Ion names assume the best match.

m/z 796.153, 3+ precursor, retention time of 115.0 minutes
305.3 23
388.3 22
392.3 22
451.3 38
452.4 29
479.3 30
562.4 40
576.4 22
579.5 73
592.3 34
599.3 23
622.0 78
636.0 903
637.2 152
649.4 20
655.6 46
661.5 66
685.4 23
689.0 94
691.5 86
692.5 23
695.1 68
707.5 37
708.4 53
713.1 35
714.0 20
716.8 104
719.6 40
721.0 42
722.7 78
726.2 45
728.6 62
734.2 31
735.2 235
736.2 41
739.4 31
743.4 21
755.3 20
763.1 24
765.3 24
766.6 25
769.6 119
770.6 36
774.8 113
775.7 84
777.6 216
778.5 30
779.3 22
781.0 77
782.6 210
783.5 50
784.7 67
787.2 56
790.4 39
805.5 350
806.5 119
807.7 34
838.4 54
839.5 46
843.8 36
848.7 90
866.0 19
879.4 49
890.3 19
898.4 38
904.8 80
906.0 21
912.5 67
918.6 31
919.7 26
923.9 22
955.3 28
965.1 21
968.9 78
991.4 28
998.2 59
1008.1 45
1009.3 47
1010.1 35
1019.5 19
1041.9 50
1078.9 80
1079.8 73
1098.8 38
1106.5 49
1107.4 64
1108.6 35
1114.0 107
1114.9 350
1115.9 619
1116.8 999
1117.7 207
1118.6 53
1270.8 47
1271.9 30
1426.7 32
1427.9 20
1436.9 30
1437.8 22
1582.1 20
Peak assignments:
mz,ion
579.5,y2 +QK[TMTpro]
708.4,y3 +E
805.5,y4 +P
918.6,y5 +L
1019.5,y6 +T
1116.8,y7 +P
774.8,y8++ +K[TMTpro]
848.7,y9++ +F
998.2,y12++ +SLV
392.3,b1 +[TMTpro]-S
479.3,b2 +S
592.3,b3 +L
691.5,b4 +V
838.4,b5 +F
1270.8,b6 +K[TMTpro]
636.0,b6++
735.2,b8++ +PT
1582.1,b9 +L
904.8,b11++ +PE
562.4,y2-NH3
782.6,b9-H2O++
692.5,b4 isotope
806.5,y4 isotope
1117.7,y7 isotope
1271.9,b6 isotope
Assignment: [TMTpro]-SSLVFK[TMTpro]PTLPEQK[TMTpro]
Confidence: 99%
PTMs: a TMTpro tag on the N-terminus, a TMTpro tag on K6 and a TMTpro tag on K13
Molecular formula: C92[13C]21H187N19[15N]6O29
Monoisotopic mass: 2385.4453 Da
From protein: Protein FAM83B (FAM83B, Q5T0W9)
Protein's organism: Homo sapiens
Order not fixed by the main ion series: Q12-K13

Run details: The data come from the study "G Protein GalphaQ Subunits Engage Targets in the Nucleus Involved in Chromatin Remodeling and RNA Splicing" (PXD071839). The analysed material came from Homo sapiens. Experimental condition: strain: HEK293A; material: cells; extract: streptavidin pulldown of biotinylated proteins; multiplexed conditions: Galphaq(Q209L)-TurboID, Galphaq(wild type)-TurboID, TurboID-CaaX control. The digesting enzyme was trypsin. For these measurements the instrument was Orbitrap Fusion and fragmentation was done by CID. Fragment m/z values are accurate only to about 0.5.